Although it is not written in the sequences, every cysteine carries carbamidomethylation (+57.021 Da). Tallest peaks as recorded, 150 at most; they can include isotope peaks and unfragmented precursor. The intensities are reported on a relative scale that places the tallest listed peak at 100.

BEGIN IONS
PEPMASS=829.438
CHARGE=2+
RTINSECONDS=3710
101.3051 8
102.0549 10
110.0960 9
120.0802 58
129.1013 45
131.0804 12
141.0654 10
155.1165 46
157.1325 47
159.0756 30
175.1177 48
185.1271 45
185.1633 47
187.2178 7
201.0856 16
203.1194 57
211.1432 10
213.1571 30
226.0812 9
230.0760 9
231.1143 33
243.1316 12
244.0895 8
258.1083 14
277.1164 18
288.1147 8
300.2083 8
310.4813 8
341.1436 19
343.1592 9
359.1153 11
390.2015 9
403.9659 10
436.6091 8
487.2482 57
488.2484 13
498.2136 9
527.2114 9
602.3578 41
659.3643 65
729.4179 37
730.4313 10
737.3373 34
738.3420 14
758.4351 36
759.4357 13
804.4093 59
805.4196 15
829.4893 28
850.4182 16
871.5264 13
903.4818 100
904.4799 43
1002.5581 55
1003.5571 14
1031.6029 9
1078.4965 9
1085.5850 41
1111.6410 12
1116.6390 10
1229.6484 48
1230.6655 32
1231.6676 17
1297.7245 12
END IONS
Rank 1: ALENDLVVSDLQVSR (fairly high)
Mods: none
Bonds covered: 6 of 14
Taxon: Streptomyces coelicolor
Measured neutral mass: 1656.861 Da
Residues whose order the peaks leave open: A1-L2, E3-L6, S9-D10, L11-S14
Ions assigned: y1 at 175.1177, y5 at 602.3578, y7 at 804.4093, y8 at 903.4818, y9 at 1002.5581, b2 at 185.1271, a2 at 157.1325, internal-NDL at 343.1592, internal-END at 359.1153, imm(E) at 102.0549, y7 isotope at 805.4196, y8 isotope at 904.4799, y9 isotope at 1003.5571

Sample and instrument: The sample was taken from Streptomyces coelicolor A3(2). Proteins were proteolysed with trypsin. Acquired on Q Exactive with HCD.